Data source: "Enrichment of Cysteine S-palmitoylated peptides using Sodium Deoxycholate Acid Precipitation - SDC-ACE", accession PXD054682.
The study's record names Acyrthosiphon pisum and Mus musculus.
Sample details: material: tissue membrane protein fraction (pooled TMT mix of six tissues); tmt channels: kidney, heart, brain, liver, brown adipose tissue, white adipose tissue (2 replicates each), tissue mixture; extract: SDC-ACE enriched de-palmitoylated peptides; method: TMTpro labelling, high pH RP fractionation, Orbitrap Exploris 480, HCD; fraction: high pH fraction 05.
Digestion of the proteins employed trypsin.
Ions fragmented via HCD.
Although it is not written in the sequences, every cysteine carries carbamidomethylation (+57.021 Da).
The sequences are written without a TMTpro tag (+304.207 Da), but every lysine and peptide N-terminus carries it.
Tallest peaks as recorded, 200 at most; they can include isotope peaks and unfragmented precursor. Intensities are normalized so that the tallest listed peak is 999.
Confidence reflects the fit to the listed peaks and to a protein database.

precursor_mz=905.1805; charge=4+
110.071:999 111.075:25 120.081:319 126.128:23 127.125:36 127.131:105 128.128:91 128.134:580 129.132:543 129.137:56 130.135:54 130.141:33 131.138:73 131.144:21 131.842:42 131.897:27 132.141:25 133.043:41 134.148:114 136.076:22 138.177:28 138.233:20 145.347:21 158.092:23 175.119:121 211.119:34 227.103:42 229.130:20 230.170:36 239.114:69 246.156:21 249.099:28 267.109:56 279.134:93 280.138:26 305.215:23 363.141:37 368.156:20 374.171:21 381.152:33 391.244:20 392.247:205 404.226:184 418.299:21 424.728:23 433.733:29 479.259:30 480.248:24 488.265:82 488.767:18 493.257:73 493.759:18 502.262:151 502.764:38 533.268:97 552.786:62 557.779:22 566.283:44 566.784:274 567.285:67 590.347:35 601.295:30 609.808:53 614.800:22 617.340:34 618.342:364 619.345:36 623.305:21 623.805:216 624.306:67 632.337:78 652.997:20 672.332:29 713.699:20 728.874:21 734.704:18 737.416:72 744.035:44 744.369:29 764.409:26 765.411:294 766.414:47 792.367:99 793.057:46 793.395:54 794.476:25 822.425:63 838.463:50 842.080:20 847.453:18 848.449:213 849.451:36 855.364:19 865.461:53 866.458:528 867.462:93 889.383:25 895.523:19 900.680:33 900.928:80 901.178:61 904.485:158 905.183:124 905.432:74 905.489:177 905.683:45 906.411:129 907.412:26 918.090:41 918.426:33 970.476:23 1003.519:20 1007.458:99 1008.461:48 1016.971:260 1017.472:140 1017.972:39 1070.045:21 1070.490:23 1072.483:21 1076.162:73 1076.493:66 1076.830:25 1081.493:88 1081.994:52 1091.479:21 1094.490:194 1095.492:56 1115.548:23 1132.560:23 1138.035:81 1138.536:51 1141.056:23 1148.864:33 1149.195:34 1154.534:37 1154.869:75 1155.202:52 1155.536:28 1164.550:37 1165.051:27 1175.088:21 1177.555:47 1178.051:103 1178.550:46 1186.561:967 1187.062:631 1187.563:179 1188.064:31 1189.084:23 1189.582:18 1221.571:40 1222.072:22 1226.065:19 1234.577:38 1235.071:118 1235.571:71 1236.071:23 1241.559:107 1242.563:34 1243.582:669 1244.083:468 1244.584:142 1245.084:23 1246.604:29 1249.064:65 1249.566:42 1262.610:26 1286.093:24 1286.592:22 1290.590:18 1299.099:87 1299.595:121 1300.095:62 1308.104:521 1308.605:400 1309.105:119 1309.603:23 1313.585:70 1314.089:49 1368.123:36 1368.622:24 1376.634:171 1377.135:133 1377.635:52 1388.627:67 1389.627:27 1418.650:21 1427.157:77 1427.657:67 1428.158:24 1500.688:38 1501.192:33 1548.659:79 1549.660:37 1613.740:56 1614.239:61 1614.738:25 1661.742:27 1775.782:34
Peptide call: SPEFTHENPLETRNICFFSTNCVEGTAR
How sure: 0.99
Runners-up: -
Mods: only the fixed ones
Elemental formula: C149[13C]7H238N42[15N]2O51S2
Explained intensity: 87%
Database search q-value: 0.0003
From protein: Sodium/potassium-transporting ATPase subunit alpha-2 (Atp1a2, Q6PIE5)
Taxon: Mus musculus
Ion assignments:
y1: 175.119
y2: 246.156
y4: 404.226
y5: 533.268
y6: 632.337
y7: 792.367
y9: 1007.458
y10: 1094.490
y11: 1241.559
y12: 1388.627
y13: 1548.659
y14: 1661.742
y15: 1775.782
y17^2+: 1016.971
y18^2+: 1081.493
y19^2+: 1138.035
y20^2+: 1186.561
y21^2+: 1243.582
y22^2+: 1308.104
y23^2+: 1376.634
y23^3+: 918.090
y24^2+: 1427.157
y25^2+: 1500.688
y27^2+: 1613.740
y27^3+: 1076.162
b1: 392.247
b3: 618.342
b4: 765.411
b5: 866.458
b6: 1003.519
b6^2+: 502.262
b7: 1132.560
b7^2+: 566.784
b8: 1246.604
b8^2+: 623.805
b9^2+: 672.332
b10^2+: 728.874
b14^3+: 652.997
b16^2+: 1115.548
b16^3+: 744.035
b17^2+: 1189.084
b17^3+: 793.057
b18^2+: 1262.610
b18^3+: 842.080
y1-NH3: 158.092
y2-NH3: 229.130
y8-NH3: 889.383
y18-H2O^2+: 1072.483
y20-H2O^2+: 1177.555
y20-NH3^2+: 1178.051
y21-H2O^2+: 1234.577
y21-NH3^2+: 1235.071
y22-H2O^2+: 1299.099
y23-NH3^2+: 1368.123
y24-NH3^2+: 1418.650
b5-H2O: 848.449
b6-H2O^2+: 493.257
b7-H2O^2+: 557.779
b8-H2O^2+: 614.800
b14-NH3^2+: 970.476
a3: 590.347
a4: 737.416
a5: 838.463
precursor-H2O^4+: 900.680
precursor-NH3^4+: 900.928
precursor^4+: 905.183
internal-TH-CO: 211.119
internal-PE: 227.103
internal-TH: 239.114
internal-HE-H2O: 249.099
internal-HE: 267.109
internal-HEN-H2O: 363.141
internal-THE: 368.156
internal-PEF: 374.171
internal-HEN: 381.152
imm(H): 110.071
imm(F): 120.081
imm(C(cam)): 133.043
whole tag: 305.215
reporter ion: 126.128
reporter ion: 127.125
reporter ion: 127.131
reporter ion: 128.128
reporter ion: 128.134
reporter ion: 129.132
reporter ion: 129.137
reporter ion: 130.135
reporter ion: 130.141
reporter ion: 131.138
reporter ion: 131.144
reporter ion: 132.141
reporter ion: 134.148
imm(H) 13C: 111.075
b6-H2O^2+ 13C: 493.759
b6^2+ 13C: 502.764
b7^2+ 13C: 567.285
b3 13C: 619.345
b8^2+ 13C: 624.306
b16^3+ 13C: 744.369
b4 13C: 766.414
b17^3+ 13C: 793.395
b5-H2O 13C: 849.451
b5 13C: 867.462
precursor-NH3^4+ 13C: 901.178
precursor^4+ 13C: 905.432
precursor^4+ 13C2: 905.683
y23^3+ 13C: 918.426
y9 13C: 1008.461
y17^2+ 13C: 1017.472
y17^2+ 13C2: 1017.972
y27^3+ 13C: 1076.493
y27^3+ 13C2: 1076.830
y18^2+ 13C: 1081.994
y10 13C: 1095.492
y19^2+ 13C: 1138.536
y20-NH3^2+ 13C: 1178.550
y20^2+ 13C: 1187.062
y20^2+ 13C2: 1187.563
y20^2+ 13C3: 1188.064
b17^2+ 13C: 1189.582
y21-NH3^2+ 13C: 1235.571
y21-NH3^2+ 13C2: 1236.071
y11 13C: 1242.563
y21^2+ 13C: 1244.083
y21^2+ 13C2: 1244.584
y21^2+ 13C3: 1245.084
y22-H2O^2+ 13C: 1299.595
y22-H2O^2+ 13C2: 1300.095
y22^2+ 13C: 1308.605
y22^2+ 13C2: 1309.105
y22^2+ 13C3: 1309.603
y23-NH3^2+ 13C: 1368.622
y23^2+ 13C: 1377.135
y23^2+ 13C2: 1377.635
y12 13C: 1389.627
y24^2+ 13C: 1427.657
y24^2+ 13C2: 1428.158
y25^2+ 13C: 1501.192
y13 13C: 1549.660
y27^2+ 13C: 1614.239
y27^2+ 13C2: 1614.738